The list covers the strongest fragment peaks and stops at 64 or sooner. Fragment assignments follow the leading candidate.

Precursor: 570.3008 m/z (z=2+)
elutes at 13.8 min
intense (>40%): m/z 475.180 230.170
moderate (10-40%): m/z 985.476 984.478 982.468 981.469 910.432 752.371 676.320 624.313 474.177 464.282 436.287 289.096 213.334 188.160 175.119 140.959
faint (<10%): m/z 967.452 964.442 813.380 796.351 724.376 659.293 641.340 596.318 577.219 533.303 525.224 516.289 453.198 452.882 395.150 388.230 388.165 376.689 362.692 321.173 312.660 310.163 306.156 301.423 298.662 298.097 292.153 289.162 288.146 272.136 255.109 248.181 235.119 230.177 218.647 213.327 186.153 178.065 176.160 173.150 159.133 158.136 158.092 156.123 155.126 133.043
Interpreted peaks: 175.119 y1 +R, 289.162 y2 +N, 388.230 y3 +V, 516.289 y4 +Q, 676.320 y5 +C[Carbamidomethyl], 813.380 y6 +H, 464.282 b2 +[TMT6plex]-PH, 624.313 b3 +C[Carbamidomethyl], 752.371 b4 +Q, 376.689 b4^2+, 158.092 y1-NH3, 272.136 y2-NH3, 659.293 y5-NH3, 796.351 y6-NH3, 436.287 a2, 596.318 a3, 724.376 a4, 388.165 internal C[Carbamidomethyl]QV, 525.224 internal HC[Carbamidomethyl]QV, 133.043 C(cam) immonium, 230.170 whole tag
Sequence: [TMT6plex]-PHC[Carbamidomethyl]QVNR (confident, 99%)
Formula: C44[13C]4H79N16[15N]O13S
Bond coverage: 6 of 6
Species: Mus musculus
Precursor neutral mass: 1138.587 Da

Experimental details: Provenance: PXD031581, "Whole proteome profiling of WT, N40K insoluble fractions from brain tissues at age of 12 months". Material from Mus musculus was analysed. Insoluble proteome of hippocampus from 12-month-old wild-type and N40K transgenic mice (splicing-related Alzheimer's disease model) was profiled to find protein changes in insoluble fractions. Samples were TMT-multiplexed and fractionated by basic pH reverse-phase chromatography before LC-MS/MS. The proteins underwent trypsin digestion. Recorded with HCD fragmentation (instrument: Q Exactive HF).